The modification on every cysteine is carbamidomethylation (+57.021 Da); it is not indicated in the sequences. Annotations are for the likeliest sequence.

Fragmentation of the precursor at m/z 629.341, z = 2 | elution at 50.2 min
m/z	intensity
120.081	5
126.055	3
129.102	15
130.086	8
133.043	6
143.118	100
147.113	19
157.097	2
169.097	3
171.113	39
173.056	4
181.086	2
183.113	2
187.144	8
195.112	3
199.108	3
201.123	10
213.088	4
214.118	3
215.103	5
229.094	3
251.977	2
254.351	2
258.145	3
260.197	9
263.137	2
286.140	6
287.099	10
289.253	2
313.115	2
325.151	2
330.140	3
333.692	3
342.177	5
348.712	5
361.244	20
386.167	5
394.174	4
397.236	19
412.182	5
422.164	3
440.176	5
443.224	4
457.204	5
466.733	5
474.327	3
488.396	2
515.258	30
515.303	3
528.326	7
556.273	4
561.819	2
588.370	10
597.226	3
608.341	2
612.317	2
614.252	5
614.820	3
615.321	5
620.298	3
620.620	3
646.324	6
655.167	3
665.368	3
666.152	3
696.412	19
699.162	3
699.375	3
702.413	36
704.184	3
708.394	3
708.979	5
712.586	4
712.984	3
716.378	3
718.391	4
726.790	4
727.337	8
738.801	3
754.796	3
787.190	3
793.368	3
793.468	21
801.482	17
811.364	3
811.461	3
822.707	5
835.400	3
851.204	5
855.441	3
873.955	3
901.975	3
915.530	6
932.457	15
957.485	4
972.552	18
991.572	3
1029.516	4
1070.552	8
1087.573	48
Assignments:
147.113,y_1
260.197,y_2
361.244,y_3
474.327,y_4
588.370,y_5
702.413,y_6
801.482,y_7
915.530,y_8
972.552,y_9
1087.573,y_10
171.113,b_2
286.140,b_3
457.204,b_5
556.273,b_6
129.102,y_1-H2O
130.086,y_1-NH3
1070.552,y_10-NH3
325.151,b_4-H2O
440.176,b_5-NH3
143.118,a_2
258.145,a_3
173.056,int. DG
214.118,int. NV
215.103,int. VD
229.094,int. NN
287.099,int. DGN
342.177,int. NNI
386.167,int. VDGN
443.224,int. NNIT
Putative peptide: AVDGNVNNITIK
Confidence: confident
Alternatives: nothing close
PTMs: none; Elemental formula: C53H92N16O19; Matched intensity: 55%; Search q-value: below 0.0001; Protein's organism: Trichoplusia ni; Observed mass: 1256.667 Da; Residues the ladder does not order: A1-V2

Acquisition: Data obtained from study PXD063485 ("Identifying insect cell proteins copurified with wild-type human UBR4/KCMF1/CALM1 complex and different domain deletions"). Species sampled: Trichoplusia ni. Proteins were subjected to digestion with trypsin. Fragmentation was carried out by HCD, with Orbitrap Exploris 480 as the instrument.